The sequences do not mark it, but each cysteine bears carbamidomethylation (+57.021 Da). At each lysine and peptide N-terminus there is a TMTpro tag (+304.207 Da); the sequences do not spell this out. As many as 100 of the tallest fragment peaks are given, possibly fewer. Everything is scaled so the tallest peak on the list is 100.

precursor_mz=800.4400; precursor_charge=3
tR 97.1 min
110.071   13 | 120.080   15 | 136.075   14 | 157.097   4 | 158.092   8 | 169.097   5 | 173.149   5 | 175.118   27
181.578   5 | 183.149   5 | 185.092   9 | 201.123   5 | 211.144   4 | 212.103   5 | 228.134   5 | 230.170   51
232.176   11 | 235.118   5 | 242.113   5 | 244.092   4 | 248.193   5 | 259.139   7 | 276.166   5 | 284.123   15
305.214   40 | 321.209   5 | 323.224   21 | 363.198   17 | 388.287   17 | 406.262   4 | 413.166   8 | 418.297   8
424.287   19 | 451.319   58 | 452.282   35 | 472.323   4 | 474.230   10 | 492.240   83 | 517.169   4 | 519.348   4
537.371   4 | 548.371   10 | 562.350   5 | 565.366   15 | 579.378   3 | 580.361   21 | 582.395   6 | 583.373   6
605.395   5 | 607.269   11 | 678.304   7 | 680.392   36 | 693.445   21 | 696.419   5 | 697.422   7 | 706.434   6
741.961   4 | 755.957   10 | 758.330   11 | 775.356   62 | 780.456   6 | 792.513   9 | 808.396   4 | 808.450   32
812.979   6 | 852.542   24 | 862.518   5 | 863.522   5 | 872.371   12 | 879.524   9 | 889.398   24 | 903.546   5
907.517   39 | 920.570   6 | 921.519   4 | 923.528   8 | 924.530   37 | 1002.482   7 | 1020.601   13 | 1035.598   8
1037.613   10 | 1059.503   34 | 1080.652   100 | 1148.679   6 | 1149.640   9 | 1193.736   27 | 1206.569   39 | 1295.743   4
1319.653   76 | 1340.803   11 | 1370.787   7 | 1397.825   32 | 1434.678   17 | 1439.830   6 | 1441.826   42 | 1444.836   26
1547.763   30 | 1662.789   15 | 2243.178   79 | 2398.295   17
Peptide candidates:
* KDLDIFGLNPADESTR (confidence 99%)
PTMs: only the fixed ones
Calculated mass: 2398.2989 Da
Mass error: -0.3 ppm
Intensity explained: 48%
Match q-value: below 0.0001
From protein: Platelet-derived growth factor receptor alpha (Pdgfra, P26618)
Taxon: Mus musculus
Fragment assignments: 120.080 (Imm-F) | 158.092 (y1-NH3) | 169.097 (internal PA) | 175.118 (y1) | 212.103 (internal NP) | 228.134 (internal LN) | 259.139 (y2-NH3) | 276.166 (y2) | 284.123 (internal PAD) | 305.214 (tag ion) | 363.198 (y3) | 413.166 (internal PADE) | 474.230 (y4-H2O) | 492.240 (y4) | 607.269 (y5) | 678.304 (y6) | 755.957 (b8^2) | 758.330 (y7-NH3) | 775.356 (y7) | 812.979 (b9^2) | 852.542 (b2) | 872.371 (y8-NH3) | 889.398 (y8) | 1002.482 (y9) | 1059.503 (y10) | 1080.652 (b4) | 1193.736 (b5) | 1206.569 (y11) | 1319.653 (y12) | 1340.803 (b6) | 1397.825 (b7) | 1434.678 (y13) | 1547.763 (y14) | 1662.789 (y15)

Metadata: The biological source of the sample is Mus musculus. Sample details: material: chondrocytes; extract: total protein (unenriched); fraction: 09. The peptides result from digestion with trypsin. Instrument used: Orbitrap Fusion Lumos.